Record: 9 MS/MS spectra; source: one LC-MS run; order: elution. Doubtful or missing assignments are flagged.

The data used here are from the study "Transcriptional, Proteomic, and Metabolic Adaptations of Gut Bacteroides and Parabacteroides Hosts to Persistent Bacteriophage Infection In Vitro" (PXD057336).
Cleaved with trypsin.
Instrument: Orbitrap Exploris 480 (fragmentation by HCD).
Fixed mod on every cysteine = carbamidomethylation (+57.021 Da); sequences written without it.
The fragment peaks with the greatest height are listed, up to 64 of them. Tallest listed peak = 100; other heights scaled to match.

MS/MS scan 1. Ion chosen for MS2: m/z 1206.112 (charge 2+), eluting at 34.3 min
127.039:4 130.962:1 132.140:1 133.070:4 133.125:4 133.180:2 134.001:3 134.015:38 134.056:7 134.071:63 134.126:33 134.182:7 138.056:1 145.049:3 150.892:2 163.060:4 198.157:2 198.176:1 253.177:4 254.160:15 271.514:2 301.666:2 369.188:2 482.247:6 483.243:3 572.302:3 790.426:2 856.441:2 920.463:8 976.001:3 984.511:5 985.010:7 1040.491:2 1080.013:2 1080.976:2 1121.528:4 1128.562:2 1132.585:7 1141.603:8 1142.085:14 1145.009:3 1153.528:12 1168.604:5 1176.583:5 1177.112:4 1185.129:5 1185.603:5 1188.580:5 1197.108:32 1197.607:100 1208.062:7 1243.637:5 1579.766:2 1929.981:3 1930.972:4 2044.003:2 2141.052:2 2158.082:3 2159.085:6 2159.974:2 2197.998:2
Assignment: RPNNPPRPQGEKPAGNEKPAQE - highly likely
Marked peaks: [(572.30, "y(5)"), (1040.49, "y(10)"), (1168.60, "y(11)"), (1579.77, "y(15)"), (1929.98, "y(18)"), (2044.00, "y(19)"), (2158.08, "y(20)"), (254.16, "b(2)"), (482.25, "b(4)"), (1243.64, "b(11)"), (920.46, "b(17)++"), (984.51, "b(18)++"), (1132.59, "b(21)++"), (2141.05, "y(20)-NH3"), (976.00, "b(18)-NH3++"), (1197.11, "precursor-H2O++"), (1197.61, "precursor-NH3++"), (985.01, "b(18)++ iso1"), (1930.97, "y(18) iso1"), (2159.09, "y(20) iso1")]

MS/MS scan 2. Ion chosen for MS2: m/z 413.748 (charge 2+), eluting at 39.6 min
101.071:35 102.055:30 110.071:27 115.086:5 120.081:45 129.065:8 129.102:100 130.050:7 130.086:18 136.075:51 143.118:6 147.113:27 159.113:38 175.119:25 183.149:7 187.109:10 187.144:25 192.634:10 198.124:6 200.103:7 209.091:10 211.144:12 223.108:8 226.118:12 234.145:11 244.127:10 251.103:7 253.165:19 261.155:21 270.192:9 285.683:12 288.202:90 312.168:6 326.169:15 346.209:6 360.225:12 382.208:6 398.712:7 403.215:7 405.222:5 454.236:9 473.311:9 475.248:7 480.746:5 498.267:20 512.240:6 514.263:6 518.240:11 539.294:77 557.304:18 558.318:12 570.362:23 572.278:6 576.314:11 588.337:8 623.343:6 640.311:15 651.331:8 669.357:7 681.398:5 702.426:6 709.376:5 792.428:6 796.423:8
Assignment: IRPGDIR - more likely than not
Marked peaks: [(175.12, "y(1)"), (288.20, "y(2)"), (557.30, "y(5)"), (270.19, "b(2)"), (539.29, "b(5)"), (253.17, "b(2)-NH3")]
Probably mixed in: DKAQAHIEAGAK, 3+, precursor 413.55. Ions: y(1) 147.11, b(2) 244.13, y(4) 346.21, y(5) 475.25, b(5) 514.26, y(6) 588.34

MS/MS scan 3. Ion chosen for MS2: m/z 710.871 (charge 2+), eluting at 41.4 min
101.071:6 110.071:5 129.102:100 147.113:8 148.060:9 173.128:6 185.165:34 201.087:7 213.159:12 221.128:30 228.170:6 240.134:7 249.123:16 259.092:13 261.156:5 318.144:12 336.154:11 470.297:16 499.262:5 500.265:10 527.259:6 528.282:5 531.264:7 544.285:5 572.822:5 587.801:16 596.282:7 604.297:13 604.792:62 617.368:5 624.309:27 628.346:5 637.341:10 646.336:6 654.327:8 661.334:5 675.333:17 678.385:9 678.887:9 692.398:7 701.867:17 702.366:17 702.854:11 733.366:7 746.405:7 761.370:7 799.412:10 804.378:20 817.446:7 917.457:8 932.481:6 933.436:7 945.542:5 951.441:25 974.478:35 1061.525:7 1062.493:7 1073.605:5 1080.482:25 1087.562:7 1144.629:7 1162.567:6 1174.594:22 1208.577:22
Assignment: LVKEFEAKQAEE - almost certain
Marked peaks: [(148.06, "y(1)"), (604.30, "y(5)"), (675.33, "y(6)"), (804.38, "y(7)"), (951.44, "y(8)"), (1080.48, "y(9)"), (1208.58, "y(10)"), (604.79, "y(10)++"), (654.33, "y(11)++"), (213.16, "b(2)"), (470.30, "b(4)"), (617.37, "b(5)"), (746.41, "b(6)"), (817.45, "b(7)"), (945.54, "b(8)"), (1073.61, "b(9)"), (1144.63, "b(10)"), (572.82, "b(10)++"), (637.34, "b(11)++"), (259.09, "y(2)-H2O"), (933.44, "y(8)-H2O"), (596.28, "y(10)-NH3++"), (185.17, "a(2)"), (701.87, "precursor-H2O++"), (201.09, "int(EA)"), (228.17, "int(VK)"), (101.07, "imm(Q)"), (702.37, "precursor-H2O++ iso1")]
Probably mixed in: TFSIGGVHPHENK, 2+, precursor 711.86. Ions: y(1) 147.11, b(2) 249.12, y(2) 261.16, b(3) 336.15, y(4) 527.26, y(5) 624.31, y(6) 761.37, b(8) 799.41, y(8) 917.46, y(9) 974.48, y(10) 1087.56, b(11) 1162.57, y(11) 1174.59

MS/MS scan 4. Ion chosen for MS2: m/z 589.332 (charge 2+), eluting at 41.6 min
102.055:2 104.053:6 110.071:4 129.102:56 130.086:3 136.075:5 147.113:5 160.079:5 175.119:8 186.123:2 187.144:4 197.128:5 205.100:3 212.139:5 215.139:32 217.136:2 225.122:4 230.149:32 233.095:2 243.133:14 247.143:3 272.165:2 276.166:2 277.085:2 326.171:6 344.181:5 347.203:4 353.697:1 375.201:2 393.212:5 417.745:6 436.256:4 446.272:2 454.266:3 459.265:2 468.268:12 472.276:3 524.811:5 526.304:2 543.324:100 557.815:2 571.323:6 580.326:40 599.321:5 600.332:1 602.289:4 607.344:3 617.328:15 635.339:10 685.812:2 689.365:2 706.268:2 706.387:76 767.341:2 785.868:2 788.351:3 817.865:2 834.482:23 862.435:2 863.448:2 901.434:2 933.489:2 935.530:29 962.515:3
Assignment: ELTKYPVATR - almost certain
Marked peaks: [(175.12, "y(1)"), (276.17, "y(2)"), (347.20, "y(3)"), (446.27, "y(4)"), (543.32, "y(5)"), (272.17, "y(5)++"), (706.39, "y(6)"), (353.70, "y(6)++"), (834.48, "y(7)"), (417.75, "y(7)++"), (935.53, "y(8)"), (468.27, "y(8)++"), (524.81, "y(9)++"), (243.13, "b(2)"), (344.18, "b(3)"), (472.28, "b(4)"), (635.34, "b(5)"), (689.37, "y(6)-NH3"), (459.27, "y(8)-H2O++"), (225.12, "b(2)-H2O"), (326.17, "b(3)-H2O"), (454.27, "b(4)-H2O"), (617.33, "b(5)-H2O"), (102.06, "a(1)"), (215.14, "a(2)"), (607.34, "a(5)"), (580.33, "precursor-H2O++"), (197.13, "int(PV)"), (212.14, "int(TK-H2O)"), (230.15, "int(TK)"), (375.20, "int(TKY-H2O)"), (393.21, "int(TKY)"), (136.08, "imm(Y)")]

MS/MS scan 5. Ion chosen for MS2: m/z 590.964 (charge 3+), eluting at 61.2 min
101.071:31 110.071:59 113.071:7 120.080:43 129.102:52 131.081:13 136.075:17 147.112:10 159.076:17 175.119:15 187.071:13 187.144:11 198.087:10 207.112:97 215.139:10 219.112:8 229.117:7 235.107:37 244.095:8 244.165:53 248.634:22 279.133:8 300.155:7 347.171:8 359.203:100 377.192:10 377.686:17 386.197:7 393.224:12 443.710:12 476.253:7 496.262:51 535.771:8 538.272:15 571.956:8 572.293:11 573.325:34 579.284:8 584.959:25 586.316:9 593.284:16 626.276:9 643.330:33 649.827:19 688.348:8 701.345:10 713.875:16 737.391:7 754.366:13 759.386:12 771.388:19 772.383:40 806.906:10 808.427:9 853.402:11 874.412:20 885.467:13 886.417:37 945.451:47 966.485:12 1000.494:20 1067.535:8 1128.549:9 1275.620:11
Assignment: ADGTRISANSAYNRFK - almost certain
Marked peaks: [(147.11, "y(1)"), (885.47, "y(7)"), (535.77, "y(9)++"), (579.28, "y(10)++"), (713.88, "y(12)++"), (187.07, "b(2)"), (244.10, "b(3)"), (701.35, "b(7)"), (772.38, "b(8)"), (129.10, "y(1)-H2O"), (159.08, "a(2)"), (584.96, "precursor-H2O+++"), (120.08, "imm(F)"), (136.08, "imm(Y)")]
Probably mixed in: SFADADPLTDK, 2+, precursor 590.28. Ions: b(2) 235.11, y(5) 573.33, y(6) 688.35, y(7) 759.39, y(8) 874.41, y(9) 945.45

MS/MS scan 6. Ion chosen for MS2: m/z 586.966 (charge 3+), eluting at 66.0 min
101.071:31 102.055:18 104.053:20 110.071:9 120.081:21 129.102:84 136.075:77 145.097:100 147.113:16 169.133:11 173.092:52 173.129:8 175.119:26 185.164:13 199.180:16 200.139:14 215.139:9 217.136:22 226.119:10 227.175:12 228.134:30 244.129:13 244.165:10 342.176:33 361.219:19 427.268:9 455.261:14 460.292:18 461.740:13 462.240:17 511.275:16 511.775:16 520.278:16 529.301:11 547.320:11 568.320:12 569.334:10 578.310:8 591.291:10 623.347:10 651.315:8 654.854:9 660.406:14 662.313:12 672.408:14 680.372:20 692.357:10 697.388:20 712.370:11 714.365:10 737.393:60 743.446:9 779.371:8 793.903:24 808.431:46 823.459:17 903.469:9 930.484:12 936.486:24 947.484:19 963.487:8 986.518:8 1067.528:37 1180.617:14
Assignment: TAYDKIMQAGGYVSVR - almost certain
Marked peaks: [(175.12, "y(1)"), (361.22, "y(3)"), (460.29, "y(4)"), (623.35, "y(5)"), (680.37, "y(6)"), (737.39, "y(7)"), (808.43, "y(8)"), (936.49, "y(9)"), (1067.53, "y(10)"), (1180.62, "y(11)"), (654.85, "y(12)++"), (712.37, "y(13)++"), (793.90, "y(14)++"), (173.09, "b(2)"), (692.36, "b(6)"), (145.10, "a(2)"), (244.13, "int(DK)"), (520.28, "int(YDKI)"), (101.07, "imm(Q)"), (104.05, "imm(M)"), (136.08, "imm(Y)")]

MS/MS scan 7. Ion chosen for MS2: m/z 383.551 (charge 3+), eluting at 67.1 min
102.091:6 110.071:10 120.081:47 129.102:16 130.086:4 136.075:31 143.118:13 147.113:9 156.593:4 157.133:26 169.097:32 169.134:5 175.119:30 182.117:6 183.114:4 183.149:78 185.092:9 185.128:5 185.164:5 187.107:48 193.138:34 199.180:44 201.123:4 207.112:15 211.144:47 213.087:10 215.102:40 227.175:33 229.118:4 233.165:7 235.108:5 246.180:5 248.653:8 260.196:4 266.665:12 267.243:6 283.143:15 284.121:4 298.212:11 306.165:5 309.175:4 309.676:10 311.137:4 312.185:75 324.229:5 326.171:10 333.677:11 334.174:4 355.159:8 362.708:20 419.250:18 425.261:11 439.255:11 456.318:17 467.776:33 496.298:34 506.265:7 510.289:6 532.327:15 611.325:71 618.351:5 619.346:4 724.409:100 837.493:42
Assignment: VDPLLDALHR - almost certain
Marked peaks: [(175.12, "y(1)"), (156.59, "y(2)++"), (425.26, "y(3)"), (496.30, "y(4)"), (248.65, "y(4)++"), (611.33, "y(5)"), (306.17, "y(5)++"), (724.41, "y(6)"), (362.71, "y(6)++"), (837.49, "y(7)"), (419.25, "y(7)++"), (467.78, "y(8)++"), (312.19, "y(8)+++"), (215.10, "b(2)"), (187.11, "a(2)"), (324.23, "int(PLL)"), (326.17, "int(DPL)"), (439.26, "int(DPLL)"), (510.29, "int(PLLDA)"), (110.07, "imm(H)")]

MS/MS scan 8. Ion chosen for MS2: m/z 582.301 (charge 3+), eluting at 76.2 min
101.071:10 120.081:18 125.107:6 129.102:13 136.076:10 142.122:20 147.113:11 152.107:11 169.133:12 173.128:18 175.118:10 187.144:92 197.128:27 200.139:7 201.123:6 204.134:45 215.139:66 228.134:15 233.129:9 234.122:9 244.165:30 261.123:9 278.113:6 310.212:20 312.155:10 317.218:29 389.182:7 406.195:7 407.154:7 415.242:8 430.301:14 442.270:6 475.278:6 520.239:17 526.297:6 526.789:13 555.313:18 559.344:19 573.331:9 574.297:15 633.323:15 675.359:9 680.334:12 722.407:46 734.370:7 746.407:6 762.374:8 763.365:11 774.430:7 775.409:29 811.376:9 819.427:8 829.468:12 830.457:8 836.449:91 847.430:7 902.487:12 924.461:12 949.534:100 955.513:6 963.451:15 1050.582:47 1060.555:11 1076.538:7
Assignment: [-17.0265]-QEASIHLSNLNPVDPK - more likely than not; else [-17.0265]-QEASIHISNLNPVDPK - less likely
Marked peaks, assuming the first: [(147.11, "y(1)"), (244.17, "y(2)"), (555.31, "y(5)"), (762.37, "b(7)"), (963.45, "b(9)"), (1076.54, "b(10)"), (129.10, "y(1)-H2O"), (101.07, "imm(Q)")]
Probably mixed in: LTLNYEIIGK, 2+, precursor 582.34. Ions: y(2) 204.13, b(2) 215.14, y(3) 317.22, y(4) 430.30, y(5) 559.34, y(6) 722.41, b(6) 734.37, y(7) 836.45, y(8) 949.53, y(9) 1050.58

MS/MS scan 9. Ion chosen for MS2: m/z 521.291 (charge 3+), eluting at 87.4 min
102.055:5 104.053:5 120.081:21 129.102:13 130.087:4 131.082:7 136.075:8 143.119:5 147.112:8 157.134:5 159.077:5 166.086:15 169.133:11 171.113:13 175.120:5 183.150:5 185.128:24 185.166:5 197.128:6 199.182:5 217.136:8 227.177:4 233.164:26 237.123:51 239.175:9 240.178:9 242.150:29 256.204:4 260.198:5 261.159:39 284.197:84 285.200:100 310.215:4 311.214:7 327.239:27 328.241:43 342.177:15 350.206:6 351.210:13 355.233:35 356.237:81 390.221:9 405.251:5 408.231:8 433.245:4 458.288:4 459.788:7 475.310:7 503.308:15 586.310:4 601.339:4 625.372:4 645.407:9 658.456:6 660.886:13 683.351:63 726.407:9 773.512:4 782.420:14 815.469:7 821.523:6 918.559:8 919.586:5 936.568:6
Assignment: GTEENIPYATILIK - highly likely
Marked peaks: [(147.11, "y(1)"), (260.20, "y(2)"), (658.46, "y(6)"), (821.52, "y(7)"), (918.56, "y(8)"), (459.79, "y(8)++"), (159.08, "b(2)"), (129.10, "y(1)-H2O"), (130.09, "y(1)-NH3"), (285.20, "y(5)-H2O++"), (131.08, "a(2)"), (102.06, "imm(E)"), (136.08, "imm(Y)")]